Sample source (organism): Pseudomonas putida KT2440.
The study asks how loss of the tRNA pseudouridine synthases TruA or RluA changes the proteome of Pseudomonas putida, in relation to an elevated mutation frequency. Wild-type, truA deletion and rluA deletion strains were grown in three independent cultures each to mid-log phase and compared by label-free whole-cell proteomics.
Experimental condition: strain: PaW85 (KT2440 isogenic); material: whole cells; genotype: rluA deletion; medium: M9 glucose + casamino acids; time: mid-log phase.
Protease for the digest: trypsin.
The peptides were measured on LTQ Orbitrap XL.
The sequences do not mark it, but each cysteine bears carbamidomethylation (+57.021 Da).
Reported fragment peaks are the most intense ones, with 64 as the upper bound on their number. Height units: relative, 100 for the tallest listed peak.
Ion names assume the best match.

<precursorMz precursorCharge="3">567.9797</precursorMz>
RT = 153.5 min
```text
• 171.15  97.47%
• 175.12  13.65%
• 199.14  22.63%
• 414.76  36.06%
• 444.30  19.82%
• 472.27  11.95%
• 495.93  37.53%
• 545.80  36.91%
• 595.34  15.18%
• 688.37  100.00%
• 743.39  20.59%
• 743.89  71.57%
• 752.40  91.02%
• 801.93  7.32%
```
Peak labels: 175.12 (y1), 444.30 (y3), 414.76 (y7^2), 472.27 (y8^2), 545.80 (y9^2), 595.34 (y10^2), 688.37 (y12^2), 752.40 (y13^2), 801.93 (y14^2), 199.14 (b2), 743.39 (y13-18^2), 743.89 (y13-17^2), 171.15 (a2)
Rank 1: VVQGEVFDVAVDIRR
Assignment confidence: 99%
Other contenders: none close
Modified residues: none
Elemental formula: C75H124N22O23
Calculated monoisotopic mass: 1700.9210 Da
Mass error: -2.2 ppm
Matched intensity: 94%
Taxon: Pseudomonas putida
Observed mass: 1700.917 Da
Order taken from the database: G4-E5, V9-D12, I13-R14